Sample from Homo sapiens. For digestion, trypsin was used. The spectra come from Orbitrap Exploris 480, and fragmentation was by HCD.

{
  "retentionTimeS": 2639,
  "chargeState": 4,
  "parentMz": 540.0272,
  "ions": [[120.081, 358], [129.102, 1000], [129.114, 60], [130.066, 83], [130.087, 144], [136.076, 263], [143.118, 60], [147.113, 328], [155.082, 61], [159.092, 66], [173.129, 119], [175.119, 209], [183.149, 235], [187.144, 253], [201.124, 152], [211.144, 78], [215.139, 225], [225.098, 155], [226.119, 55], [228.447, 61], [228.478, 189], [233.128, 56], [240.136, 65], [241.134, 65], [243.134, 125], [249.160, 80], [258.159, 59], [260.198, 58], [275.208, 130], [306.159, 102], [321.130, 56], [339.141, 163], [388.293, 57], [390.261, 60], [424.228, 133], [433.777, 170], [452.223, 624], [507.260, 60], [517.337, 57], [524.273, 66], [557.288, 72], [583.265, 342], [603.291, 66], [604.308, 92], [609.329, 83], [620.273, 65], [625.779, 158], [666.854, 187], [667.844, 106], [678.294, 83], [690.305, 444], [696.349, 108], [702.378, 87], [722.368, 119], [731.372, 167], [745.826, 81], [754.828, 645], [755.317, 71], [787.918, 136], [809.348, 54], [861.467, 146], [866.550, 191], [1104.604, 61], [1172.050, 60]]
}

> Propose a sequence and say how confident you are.
* HSNLMLEDLDKSQEEIKK	almost certain, 99%

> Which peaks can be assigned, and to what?
y1: 147.113
y2: 275.208
y3: 388.293
y4: 517.337
y7: 861.467
y11^2: 666.854
y12^2: 731.372
y13^2: 787.918
b2: 225.098
b3: 339.141
b4: 452.223
b5: 583.265
b6: 696.349
y1-18: 129.102
y1-17: 130.087
y12-18^2: 722.368
b3-18: 321.130
a4: 424.228

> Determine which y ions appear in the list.
y1, y2, y3, y4, y7, y11, y12 and y13.